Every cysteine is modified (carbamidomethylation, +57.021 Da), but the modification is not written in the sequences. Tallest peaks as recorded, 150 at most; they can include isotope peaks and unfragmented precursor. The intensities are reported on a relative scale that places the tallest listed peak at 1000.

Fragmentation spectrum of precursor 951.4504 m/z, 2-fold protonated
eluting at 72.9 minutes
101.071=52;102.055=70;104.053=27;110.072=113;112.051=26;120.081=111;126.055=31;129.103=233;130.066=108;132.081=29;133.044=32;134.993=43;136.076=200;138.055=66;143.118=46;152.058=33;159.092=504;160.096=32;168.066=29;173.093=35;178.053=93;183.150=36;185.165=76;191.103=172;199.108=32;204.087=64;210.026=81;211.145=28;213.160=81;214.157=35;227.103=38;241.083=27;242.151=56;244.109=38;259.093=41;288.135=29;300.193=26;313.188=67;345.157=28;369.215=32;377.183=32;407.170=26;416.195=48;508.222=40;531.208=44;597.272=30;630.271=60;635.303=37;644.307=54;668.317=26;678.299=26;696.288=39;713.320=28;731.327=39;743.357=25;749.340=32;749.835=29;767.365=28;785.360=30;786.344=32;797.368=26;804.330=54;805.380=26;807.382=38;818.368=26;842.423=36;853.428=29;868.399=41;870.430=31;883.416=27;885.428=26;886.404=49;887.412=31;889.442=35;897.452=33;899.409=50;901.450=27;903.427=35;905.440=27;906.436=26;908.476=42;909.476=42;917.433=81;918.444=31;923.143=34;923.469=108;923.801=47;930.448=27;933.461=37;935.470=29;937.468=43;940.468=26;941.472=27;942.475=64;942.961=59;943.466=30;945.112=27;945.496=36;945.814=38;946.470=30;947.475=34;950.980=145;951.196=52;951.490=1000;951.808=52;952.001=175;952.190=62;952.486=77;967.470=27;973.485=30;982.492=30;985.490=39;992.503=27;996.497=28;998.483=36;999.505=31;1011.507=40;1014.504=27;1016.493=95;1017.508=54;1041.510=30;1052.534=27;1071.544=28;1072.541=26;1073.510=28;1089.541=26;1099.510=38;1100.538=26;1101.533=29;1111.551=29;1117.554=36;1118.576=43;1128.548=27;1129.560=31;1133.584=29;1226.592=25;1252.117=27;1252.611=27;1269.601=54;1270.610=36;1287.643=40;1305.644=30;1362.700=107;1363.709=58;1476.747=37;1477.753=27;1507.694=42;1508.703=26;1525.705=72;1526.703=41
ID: LVSSPCCIVTSTYGWTA 0.99
PTMs: only the fixed ones
Molecular formula: C83H128N20O27S2
Error: +8.6 ppm
Share of listed intensity explained: 29%
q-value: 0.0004
Measured neutral mass: 1900.886 Da
Residues whose order the peaks leave open: L1-V2, S4-C6, S11-T12, Y13-G14, T16-A17
Peak assignments: 133.044 immonium C(cam), 136.076 immonium Y, 159.092 immonium W, 160.096 immonium W M+1, 173.093 y2-H2O, 185.165 a2, 191.103 y2, 213.160 b2, 300.193 b3, 345.157 int(GWT), 369.215 b4-H2O, 377.183 y3, 407.170 int(YGW), 416.195 y4-H2O, 508.222 int(TYGW), 531.208 int(PCCI), 597.272 y5, 644.307 b6, 731.327 int(PCCIVT), 785.360 y7, 786.344 b7-H2O, 804.330 b7, 868.399 y8-H2O, 886.404 y8, 887.412 y8 M+1, 899.409 b8-H2O, 917.433 b8, 918.444 b8 M+1, 967.470 y9-H2O, 998.483 b9-H2O, 1016.493 b9, 1089.541 a10, 1099.510 b10-H2O, 1117.554 b10, 1305.644 b12, 1507.694 b14-H2O, 1508.703 b14-H2O M+1, 1525.705 b14, 1526.703 b14 M+1

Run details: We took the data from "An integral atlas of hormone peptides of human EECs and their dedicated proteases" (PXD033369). Source species: Homo sapiens. Human ileum-derived organoids with doxycycline-inducible NEUROG3 were differentiated into enteroendocrine cells to study prohormone processing. CRISPR-Cas9 knockouts of hormone-processing proteases (PCSK1, PCSK2, PCSK1/PCSK2, CPE, CPB1 and others) were compared with parental and wild-type sibling clones by peptidomics of intracellular lysates and stimulated secretomes, in technical triplicates. Experimental condition: genotype: wild type. Proteins were digested with trypsin. Acquisition was done on Orbitrap Exploris 480.